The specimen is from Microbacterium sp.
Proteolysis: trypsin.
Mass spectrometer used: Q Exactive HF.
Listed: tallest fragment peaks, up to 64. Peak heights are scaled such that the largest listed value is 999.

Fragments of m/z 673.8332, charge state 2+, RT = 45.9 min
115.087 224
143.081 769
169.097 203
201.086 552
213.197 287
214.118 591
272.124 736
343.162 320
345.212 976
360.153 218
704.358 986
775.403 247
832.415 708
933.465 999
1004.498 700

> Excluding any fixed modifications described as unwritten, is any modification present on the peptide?
No modifications to list.

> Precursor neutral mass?
It is 1345.652 Da, since (m/z − 1.00728) × 2 gives that value.

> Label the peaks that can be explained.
{"y3 +PTK": 345.212, "y6 +PFD": 704.358, "y7 +A": 775.403, "y8 +G": 832.415, "y9 +T": 933.465, "y10 +A": 1004.498, "b2 +AA": 143.081, "b3 +A": 214.118, "b4 +E": 343.162, "a2": 115.087, "int(AP)": 169.097, "int(AE)": 201.086, "int(AAE)": 272.124, "int(PFD)": 360.153}

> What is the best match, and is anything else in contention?
AAAEATGAPFDPTK
Posterior probability: 99%

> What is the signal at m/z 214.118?
It is b3 at m/z 214.118: the first 3 residues (AAA), charge 1+.

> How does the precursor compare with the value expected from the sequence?
Expected m/z 673.8330; deviation +0.3 ppm.

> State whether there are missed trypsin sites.
No.